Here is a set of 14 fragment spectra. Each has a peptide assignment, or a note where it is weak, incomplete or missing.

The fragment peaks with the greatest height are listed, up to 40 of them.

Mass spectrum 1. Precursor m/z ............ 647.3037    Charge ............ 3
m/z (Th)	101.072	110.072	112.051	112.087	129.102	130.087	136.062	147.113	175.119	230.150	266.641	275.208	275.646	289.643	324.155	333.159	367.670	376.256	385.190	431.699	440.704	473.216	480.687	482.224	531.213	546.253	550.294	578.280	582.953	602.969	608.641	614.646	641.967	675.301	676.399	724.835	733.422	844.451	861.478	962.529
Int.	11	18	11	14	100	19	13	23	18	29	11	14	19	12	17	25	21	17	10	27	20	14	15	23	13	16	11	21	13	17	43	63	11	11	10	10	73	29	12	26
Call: GRASS[Phospho]HSSQTQGGGSVTKK (0.50); alternatively GRAS[Phospho]SHSSQTQGGGSVTKK (0.35); alternatively GRASSHS[Phospho]SQTQGGGSVTKK (0.10)
Localization is not certain.
Annotated peaks for the leading candidate:
y1	147.11
y2	275.21
y3	376.26
y7	676.40
y8	733.42
y9	861.48
y10	962.53
y1-H2O	129.10
y1-NH3	130.09
y9-NH3	844.45
b6-H3PO4	578.28
b6-H3PO4 2+	289.64
b7-H3PO4 2+	333.16
b9-H3PO4 2+	440.70
b9-H2O 2+	480.69
b10-H2O 2+	531.21
p-H3PO4 3+	614.65
int. TK	230.15
Q immonium	101.07
H immonium	110.07
R-NH3 immonium	112.09

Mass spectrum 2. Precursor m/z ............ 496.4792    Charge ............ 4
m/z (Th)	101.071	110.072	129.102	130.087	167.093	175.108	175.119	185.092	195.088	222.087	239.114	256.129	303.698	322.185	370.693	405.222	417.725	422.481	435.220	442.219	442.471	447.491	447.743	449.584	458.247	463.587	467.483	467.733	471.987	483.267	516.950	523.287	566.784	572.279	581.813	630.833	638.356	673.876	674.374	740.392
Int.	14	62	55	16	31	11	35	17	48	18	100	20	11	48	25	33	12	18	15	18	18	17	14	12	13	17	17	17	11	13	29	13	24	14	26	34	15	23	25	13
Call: unidentified

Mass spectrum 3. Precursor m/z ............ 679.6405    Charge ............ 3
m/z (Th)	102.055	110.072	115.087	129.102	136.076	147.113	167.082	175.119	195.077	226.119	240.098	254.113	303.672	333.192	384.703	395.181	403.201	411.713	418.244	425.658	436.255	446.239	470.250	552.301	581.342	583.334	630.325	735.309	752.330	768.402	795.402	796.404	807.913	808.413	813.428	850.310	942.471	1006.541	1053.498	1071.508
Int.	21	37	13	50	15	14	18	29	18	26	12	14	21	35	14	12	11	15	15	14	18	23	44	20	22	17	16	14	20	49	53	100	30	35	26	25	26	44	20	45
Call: not identified

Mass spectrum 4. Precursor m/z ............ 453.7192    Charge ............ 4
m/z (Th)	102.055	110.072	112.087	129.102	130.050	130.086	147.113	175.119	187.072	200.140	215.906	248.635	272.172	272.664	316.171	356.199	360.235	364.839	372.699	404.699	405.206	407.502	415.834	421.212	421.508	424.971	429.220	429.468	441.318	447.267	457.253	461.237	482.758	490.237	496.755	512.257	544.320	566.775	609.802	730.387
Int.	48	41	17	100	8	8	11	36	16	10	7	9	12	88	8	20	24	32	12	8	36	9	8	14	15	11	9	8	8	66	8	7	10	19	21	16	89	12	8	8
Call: no peptide assigned

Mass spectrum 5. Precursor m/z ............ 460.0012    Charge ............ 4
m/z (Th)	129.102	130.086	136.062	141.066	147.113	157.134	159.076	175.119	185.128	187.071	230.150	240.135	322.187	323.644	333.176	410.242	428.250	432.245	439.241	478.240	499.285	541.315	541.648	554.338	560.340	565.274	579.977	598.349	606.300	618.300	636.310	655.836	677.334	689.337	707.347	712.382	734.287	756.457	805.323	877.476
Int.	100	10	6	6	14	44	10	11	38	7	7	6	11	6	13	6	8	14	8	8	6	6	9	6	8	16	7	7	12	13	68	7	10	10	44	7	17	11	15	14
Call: VGEKLATKSS[Phospho]PVKVGEK (0.65); alternatively VGEKLATKS[Phospho]SPVKVGEK (0.20); alternatively VGEKLAT[Phospho]KSSPVKVGEK (0.15)
Localization is not certain.
Annotated peaks for the leading candidate:
y1	147.11
y3	333.18
y4	432.25
y5	560.34
y7	756.46
y12 2+	655.84
y13 2+	712.38
y16 3+	579.98
b6	598.35
y1-NH3	130.09
a2	129.10
int. GEKL	428.25

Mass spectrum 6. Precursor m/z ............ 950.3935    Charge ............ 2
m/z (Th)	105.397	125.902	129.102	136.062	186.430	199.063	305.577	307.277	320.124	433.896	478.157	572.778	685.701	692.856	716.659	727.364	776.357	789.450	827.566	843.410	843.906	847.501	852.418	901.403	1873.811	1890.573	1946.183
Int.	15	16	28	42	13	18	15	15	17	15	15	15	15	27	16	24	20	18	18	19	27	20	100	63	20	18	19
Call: unidentified

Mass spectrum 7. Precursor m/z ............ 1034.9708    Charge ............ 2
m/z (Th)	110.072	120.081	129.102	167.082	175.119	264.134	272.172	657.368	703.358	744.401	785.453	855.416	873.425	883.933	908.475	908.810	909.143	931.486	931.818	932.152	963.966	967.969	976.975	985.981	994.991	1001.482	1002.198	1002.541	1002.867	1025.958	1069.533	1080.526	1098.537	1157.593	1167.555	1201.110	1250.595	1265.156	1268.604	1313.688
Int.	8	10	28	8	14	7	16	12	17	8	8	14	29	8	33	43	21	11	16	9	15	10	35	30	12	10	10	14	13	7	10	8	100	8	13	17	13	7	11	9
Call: no reliable match

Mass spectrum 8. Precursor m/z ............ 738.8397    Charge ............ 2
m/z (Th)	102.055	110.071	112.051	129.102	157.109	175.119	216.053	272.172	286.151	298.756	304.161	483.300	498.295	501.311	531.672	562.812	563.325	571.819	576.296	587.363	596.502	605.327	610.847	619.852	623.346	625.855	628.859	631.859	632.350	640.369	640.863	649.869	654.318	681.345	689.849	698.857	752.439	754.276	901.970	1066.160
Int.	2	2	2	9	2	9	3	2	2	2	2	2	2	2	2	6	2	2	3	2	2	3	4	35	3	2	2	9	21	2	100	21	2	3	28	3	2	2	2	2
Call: no confident match

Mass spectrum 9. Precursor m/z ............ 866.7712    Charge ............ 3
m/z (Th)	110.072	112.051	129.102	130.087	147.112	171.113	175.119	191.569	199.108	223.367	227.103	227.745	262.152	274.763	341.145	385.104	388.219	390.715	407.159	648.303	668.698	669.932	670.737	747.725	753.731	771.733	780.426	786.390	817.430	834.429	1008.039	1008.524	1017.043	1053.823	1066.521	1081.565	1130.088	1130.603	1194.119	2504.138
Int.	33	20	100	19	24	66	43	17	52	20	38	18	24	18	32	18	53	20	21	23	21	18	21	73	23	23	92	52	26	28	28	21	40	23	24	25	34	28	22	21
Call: no peptide assigned

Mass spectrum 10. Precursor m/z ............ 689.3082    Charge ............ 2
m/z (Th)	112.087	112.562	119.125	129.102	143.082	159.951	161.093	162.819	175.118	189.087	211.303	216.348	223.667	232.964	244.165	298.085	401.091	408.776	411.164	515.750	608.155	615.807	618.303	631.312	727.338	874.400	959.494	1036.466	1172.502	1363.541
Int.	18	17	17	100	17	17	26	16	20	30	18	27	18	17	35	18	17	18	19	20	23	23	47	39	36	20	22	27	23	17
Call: none found

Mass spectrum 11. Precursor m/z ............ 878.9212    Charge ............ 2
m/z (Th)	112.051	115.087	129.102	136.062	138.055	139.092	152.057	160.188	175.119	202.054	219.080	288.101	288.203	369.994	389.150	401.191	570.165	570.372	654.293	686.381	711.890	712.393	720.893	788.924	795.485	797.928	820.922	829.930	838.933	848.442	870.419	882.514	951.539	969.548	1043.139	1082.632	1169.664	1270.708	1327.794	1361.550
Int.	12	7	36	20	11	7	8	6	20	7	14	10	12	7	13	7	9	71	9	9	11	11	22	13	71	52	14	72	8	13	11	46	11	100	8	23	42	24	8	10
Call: AM[Oxidation]S[Phospho]TTSISSPQPGKLR (0.95)
Annotated peaks:
y1	175.12
y2	288.20
y5	570.37
y7	795.49
y8	882.51
y9	969.55
y10	1082.63
y11	1169.66
y12	1270.71
y13 2+	686.38
b2	219.08
y9-H2O	951.54
y14-H3PO4 2+	720.89
b3-H3PO4	288.10
b4-H3PO4	389.15
b5-H2O	570.17
p-H3PO4 2+	829.93

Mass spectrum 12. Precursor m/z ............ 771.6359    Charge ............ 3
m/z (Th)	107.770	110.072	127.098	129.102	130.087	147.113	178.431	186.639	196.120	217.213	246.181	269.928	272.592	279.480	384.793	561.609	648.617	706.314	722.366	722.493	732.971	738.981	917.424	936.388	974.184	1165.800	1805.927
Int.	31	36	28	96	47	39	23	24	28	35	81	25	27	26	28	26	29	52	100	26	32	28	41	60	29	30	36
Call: unidentified

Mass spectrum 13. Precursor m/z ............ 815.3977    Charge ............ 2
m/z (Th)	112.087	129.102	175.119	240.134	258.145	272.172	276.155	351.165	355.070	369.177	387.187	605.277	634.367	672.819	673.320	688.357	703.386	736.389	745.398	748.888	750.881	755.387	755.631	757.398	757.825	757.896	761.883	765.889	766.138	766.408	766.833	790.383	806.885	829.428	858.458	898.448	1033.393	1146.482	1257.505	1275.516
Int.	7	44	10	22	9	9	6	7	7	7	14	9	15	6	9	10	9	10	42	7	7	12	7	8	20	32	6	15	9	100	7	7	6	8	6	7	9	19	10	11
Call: no peptide assigned

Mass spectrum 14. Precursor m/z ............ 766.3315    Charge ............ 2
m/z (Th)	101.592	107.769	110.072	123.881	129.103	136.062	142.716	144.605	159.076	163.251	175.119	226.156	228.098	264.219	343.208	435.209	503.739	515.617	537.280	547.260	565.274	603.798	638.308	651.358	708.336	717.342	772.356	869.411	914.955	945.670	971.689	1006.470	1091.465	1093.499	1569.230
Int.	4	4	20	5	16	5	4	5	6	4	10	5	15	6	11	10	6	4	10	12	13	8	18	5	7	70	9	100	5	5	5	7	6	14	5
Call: SAS[Phospho]LSHPGGEGEPAR (0.98)
Annotated peaks:
y1	175.12
y3	343.21
y8	772.36
y9	869.41
y9 2+	435.21
y10	1006.47
y10 2+	503.74
y11	1093.50
y11 2+	547.26
y12 2+	603.80
b2	159.08
y13-H3PO4 2+	638.31
b3-H3PO4	228.10
b6-H3PO4	565.27
b12-H3PO4	1091.47
p-H3PO4 2+	717.34
H immonium	110.07

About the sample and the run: The sample derives from Homo sapiens. Spectra from Q Exactive HF.